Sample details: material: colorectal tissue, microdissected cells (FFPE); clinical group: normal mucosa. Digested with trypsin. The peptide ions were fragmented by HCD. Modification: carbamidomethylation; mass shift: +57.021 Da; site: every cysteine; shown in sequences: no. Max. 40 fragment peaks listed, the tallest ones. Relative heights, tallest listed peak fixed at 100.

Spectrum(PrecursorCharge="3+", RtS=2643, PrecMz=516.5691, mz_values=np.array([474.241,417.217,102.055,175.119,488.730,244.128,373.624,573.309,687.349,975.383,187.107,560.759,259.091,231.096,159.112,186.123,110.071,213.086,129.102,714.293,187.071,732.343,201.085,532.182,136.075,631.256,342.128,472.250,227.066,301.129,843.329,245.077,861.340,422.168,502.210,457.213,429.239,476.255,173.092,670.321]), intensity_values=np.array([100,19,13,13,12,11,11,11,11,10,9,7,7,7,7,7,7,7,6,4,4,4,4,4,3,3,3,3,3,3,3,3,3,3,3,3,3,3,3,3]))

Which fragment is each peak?
imm E (102.055); a2 (159.112); y1 (175.119); internal GE (187.071); b2 (187.107); internal ET-H2O (213.086); internal ET (231.096); b3 (244.128); internal EE (259.091); y4 (417.217); y5-NH3 (457.213); y5 (474.241); b5 (502.210); y6 (573.309); b6 (631.256); y7-NH3 (670.321); y7 (687.349); b7-H2O (714.293); b8-H2O (843.329); b8 (861.340); b9 (975.383)

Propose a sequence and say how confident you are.
VSGEEETENVGGANR
Probability: 0.99